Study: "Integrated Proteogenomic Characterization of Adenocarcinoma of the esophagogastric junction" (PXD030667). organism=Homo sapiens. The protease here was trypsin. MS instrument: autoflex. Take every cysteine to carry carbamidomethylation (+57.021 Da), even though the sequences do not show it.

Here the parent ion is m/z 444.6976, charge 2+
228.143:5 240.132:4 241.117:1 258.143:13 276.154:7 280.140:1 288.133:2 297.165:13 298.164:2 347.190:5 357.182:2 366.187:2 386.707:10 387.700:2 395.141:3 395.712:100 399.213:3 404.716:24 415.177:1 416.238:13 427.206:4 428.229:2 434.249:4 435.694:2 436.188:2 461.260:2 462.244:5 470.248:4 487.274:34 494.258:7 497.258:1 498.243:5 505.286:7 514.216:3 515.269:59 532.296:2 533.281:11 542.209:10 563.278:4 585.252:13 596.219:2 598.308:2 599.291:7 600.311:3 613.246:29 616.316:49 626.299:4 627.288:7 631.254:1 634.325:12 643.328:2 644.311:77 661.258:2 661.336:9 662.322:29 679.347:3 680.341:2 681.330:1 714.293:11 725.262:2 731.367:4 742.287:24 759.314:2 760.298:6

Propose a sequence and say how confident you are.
{"RAS(+79.97)FAEK": "secure, 99%"}

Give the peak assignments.
m/z 395.712: precursor-H3PO4++
m/z 644.311: b6-H3PO4
m/z 515.269: b5-H3PO4
m/z 613.246: b5
m/z 742.287: b6
m/z 585.252: a5
m/z 297.165: b3-H3PO4
m/z 258.143: y2-H2O
m/z 714.293: a6
m/z 542.209: b4
m/z 276.154: y2
m/z 494.258: y4
m/z 347.190: y3
m/z 228.143: b2
m/z 563.278: y5-H3PO4
m/z 514.216: a4
m/z 395.141: b3
m/z 725.262: b6-NH3
m/z 436.188: precursor-NH3++
m/z 435.694: precursor-H2O++
m/z 596.219: b5-NH3
m/z 661.258: y5

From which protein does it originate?
Plectin (PLEC, Q15149), residues 1719 to 1725.

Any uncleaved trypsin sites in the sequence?
The peptide has 1, after R1.

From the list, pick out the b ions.
b2, b3, b4, b5 and b6.